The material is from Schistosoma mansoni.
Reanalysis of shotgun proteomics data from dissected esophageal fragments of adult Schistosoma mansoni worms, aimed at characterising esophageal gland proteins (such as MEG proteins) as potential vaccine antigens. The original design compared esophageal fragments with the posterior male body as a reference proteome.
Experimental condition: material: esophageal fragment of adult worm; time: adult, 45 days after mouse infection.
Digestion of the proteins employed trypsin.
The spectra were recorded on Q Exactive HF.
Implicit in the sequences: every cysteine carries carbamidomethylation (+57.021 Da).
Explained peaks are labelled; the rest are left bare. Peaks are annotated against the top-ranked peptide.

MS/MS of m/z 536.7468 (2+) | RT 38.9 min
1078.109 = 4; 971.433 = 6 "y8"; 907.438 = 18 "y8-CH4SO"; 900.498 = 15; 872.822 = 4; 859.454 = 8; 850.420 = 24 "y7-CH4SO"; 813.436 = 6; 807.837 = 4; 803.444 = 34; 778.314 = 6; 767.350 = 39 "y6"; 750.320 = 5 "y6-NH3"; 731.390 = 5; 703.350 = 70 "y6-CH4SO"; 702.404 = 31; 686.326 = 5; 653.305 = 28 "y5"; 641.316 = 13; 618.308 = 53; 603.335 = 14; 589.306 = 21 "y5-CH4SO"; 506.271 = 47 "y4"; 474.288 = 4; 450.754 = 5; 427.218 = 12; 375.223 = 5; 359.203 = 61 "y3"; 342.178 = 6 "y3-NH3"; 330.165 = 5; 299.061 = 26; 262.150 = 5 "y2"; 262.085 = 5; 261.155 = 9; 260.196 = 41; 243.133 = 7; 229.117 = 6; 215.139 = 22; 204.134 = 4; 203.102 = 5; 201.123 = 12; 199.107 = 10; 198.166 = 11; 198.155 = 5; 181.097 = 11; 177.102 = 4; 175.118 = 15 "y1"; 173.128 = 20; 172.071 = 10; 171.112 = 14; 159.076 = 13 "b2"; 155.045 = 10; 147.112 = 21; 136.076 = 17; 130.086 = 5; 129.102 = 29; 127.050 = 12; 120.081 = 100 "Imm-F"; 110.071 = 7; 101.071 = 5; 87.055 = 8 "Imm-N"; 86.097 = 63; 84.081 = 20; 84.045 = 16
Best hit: TGFNM(+15.99)FPSR
Posterior probability: 0.99
PTMs: oxidation on M5
Formula: C47H69N13O14S
Mass error: -1.6 ppm
Intensity explained: 41%
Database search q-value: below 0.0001
Measured neutral mass: 1071.479 Da
Order not shown by the fragments: none
Probably co-isolated: GNPTVEVDLK/2 at m/z 536.29, with y1 at 147.112 | b2 at 172.071 | y2 at 260.196 | y3 at 375.223 | y4 at 474.288 | y5 at 603.335 | y6 at 702.404 | y7 at 803.444 | y8 at 900.498